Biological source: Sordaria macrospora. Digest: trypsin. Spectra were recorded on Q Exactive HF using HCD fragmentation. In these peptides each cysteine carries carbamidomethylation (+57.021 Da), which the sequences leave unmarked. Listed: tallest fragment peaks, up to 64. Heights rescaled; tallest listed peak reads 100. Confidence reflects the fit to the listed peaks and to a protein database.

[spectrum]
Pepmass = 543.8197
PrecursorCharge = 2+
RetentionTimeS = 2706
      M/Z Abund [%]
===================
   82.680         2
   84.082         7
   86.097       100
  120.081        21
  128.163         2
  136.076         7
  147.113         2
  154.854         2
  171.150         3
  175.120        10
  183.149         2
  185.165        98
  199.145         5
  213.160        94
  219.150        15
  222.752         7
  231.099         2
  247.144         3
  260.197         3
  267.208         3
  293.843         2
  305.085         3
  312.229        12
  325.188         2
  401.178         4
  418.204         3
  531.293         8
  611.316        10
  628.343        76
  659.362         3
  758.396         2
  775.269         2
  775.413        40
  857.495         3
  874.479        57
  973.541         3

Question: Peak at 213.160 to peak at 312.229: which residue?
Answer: The gap amounts to 99.069; the matching residue is valine (V) at residue mass 99.068.

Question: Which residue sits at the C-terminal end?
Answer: Arginine (R)

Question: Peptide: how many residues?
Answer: It contains 9 residues.

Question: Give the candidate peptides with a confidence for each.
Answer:
  IVVFPLNER (confidence 0.99)

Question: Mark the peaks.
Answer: L/I immonium (86.097); F immonium (120.081); int. VV-CO (171.150); y1+ (175.120); a2+ (185.165); int. VV (199.145); b2+ (213.160); int. VF-CO (219.150); int. VF (247.144); b3+ (312.229); int. PLN (325.188); y3-NH3+ (401.178); y3+ (418.204); y4+ (531.293); y5-NH3+ (611.316); y5+ (628.343); y6-NH3+ (758.396); y6+ (775.413); y7+ (874.479); y8+ (973.541)